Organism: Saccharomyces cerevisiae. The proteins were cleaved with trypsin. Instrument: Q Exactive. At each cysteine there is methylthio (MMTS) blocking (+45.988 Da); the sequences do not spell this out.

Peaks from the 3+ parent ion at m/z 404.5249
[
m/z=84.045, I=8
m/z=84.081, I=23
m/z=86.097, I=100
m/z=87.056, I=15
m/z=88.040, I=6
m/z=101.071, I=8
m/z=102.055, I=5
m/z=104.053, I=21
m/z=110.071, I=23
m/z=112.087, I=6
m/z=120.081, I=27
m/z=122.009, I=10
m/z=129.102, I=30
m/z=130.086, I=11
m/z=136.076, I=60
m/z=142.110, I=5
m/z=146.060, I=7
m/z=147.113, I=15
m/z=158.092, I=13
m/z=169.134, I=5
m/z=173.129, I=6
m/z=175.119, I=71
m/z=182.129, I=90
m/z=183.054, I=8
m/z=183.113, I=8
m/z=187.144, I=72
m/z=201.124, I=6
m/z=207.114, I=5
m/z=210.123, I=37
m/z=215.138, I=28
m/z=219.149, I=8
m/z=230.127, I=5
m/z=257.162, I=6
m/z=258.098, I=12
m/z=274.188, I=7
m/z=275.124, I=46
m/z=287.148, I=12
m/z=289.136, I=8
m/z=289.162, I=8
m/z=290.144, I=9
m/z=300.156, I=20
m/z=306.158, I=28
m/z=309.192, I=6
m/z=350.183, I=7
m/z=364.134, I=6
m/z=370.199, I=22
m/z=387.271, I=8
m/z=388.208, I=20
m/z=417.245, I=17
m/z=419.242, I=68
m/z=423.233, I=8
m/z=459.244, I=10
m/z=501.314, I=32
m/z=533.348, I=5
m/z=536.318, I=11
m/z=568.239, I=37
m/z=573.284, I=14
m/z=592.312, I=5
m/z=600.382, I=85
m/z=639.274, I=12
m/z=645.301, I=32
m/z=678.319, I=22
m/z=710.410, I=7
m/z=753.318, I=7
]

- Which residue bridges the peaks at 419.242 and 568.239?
  The distance between the peaks is 148.997, which fits the residue mass of cysteine (C) with methylthio (MMTS) blocking, 148.997.

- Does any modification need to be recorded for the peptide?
  The answer is no.

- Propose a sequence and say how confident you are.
  HHIANACLMR
How sure: 99%

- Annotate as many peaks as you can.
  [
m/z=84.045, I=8 ?
m/z=84.081, I=23 ?
m/z=86.097, I=100 immonium L/I
m/z=87.056, I=15 immonium N
m/z=88.040, I=6 ?
m/z=101.071, I=8 ?
m/z=102.055, I=5 ?
m/z=104.053, I=21 immonium M
m/z=110.071, I=23 immonium H
m/z=112.087, I=6 immonium R-NH3
m/z=120.081, I=27 ?
m/z=122.009, I=10 ?
m/z=129.102, I=30 ?
m/z=130.086, I=11 ?
m/z=136.076, I=60 ?
m/z=142.110, I=5 ?
m/z=146.060, I=7 ?
m/z=147.113, I=15 ?
m/z=158.092, I=13 y1-NH3
m/z=169.134, I=5 ?
m/z=173.129, I=6 ?
m/z=175.119, I=71 y1
m/z=182.129, I=90 ?
m/z=183.054, I=8 ?
m/z=183.113, I=8 ?
m/z=187.144, I=72 ?
m/z=201.124, I=6 ?
m/z=207.114, I=5 ?
m/z=210.123, I=37 y3(2+)
m/z=215.138, I=28 ?
m/z=219.149, I=8 ?
m/z=230.127, I=5 b4(2+)
m/z=257.162, I=6 ?
m/z=258.098, I=12 ?
m/z=274.188, I=7 ?
m/z=275.124, I=46 b2
m/z=287.148, I=12 b5(2+)
m/z=289.136, I=8 y2-NH3
m/z=289.162, I=8 ?
m/z=290.144, I=9 ?
m/z=300.156, I=20 ?
m/z=306.158, I=28 y2
m/z=309.192, I=6 ?
m/z=350.183, I=7 ?
m/z=364.134, I=6 ?
m/z=370.199, I=22 b3-H2O
m/z=387.271, I=8 ?
m/z=388.208, I=20 b3
m/z=417.245, I=17 ?
m/z=419.242, I=68 y3
m/z=423.233, I=8 ?
m/z=459.244, I=10 b4
m/z=501.314, I=32 ?
m/z=533.348, I=5 ?
m/z=536.318, I=11 ?
m/z=568.239, I=37 y4
m/z=573.284, I=14 b5
m/z=592.312, I=5 ?
m/z=600.382, I=85 ?
m/z=639.274, I=12 y5
m/z=645.301, I=32 ?
m/z=678.319, I=22 ?
m/z=710.410, I=7 ?
m/z=753.318, I=7 y6
]